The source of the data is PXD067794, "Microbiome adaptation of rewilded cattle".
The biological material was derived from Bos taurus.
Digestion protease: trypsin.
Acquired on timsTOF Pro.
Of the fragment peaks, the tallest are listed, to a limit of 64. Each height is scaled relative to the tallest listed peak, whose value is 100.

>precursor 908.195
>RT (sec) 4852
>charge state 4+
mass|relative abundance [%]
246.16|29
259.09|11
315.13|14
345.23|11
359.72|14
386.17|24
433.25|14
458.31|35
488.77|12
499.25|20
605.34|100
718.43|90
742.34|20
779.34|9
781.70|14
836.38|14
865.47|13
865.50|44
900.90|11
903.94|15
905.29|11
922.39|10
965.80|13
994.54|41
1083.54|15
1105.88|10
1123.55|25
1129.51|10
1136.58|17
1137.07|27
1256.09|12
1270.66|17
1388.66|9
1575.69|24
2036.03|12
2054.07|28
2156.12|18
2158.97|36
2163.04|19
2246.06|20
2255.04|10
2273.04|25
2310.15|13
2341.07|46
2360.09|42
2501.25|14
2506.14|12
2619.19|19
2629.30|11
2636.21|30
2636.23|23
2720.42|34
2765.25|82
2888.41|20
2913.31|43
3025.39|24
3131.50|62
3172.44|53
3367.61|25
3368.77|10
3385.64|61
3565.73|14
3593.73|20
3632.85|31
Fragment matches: 246.16 is y2 +AR; 345.23 is y3 +V; 458.31 is y4 +L; 605.34 is y5 +M[Oxidation]; 718.43 is y6 +I; 359.72 is y6^2; 865.50 is y7 +F; 433.25 is y7^2; 994.54 is y8 +E; 1270.66 is y10 +FE; 2156.12 is y18; 2888.41 is y24; 3131.50 is y26 +NE; 1105.88 is y28^3 +AI; 315.13 is b3 +NEA; 386.17 is b4 +A; 499.25 is b5 +I; 742.34 is b7 +NE; 1575.69 is b14; 2360.09 is b21; 2636.21 is b23 +FE; 2765.25 is b24 +E; 3025.39 is b26 +FI; 3172.44 is b27 +M[Oxidation]; 488.77 is y8-18^2; 2255.04 is b20-18; 2619.19 is b23-17; 903.94 is p-17^4; 259.09 is internal EE
Candidates, best first: {"NEAAINEIM[Oxidation]EDLDTNVDKQLSFEEFIM[Oxidation]LVAR": "99%"}
Modified residues: oxidation on M9 and oxidation on M27; Formula: C156H249N39O56S2; Monoisotopic mass: 3628.7277 Da; Share of listed intensity explained: 56%; Bond coverage: 14 of 30; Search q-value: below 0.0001; Protein match: Protein S100-A9 (S100A9, P28783); Residues: 55-85; Species: Bos taurus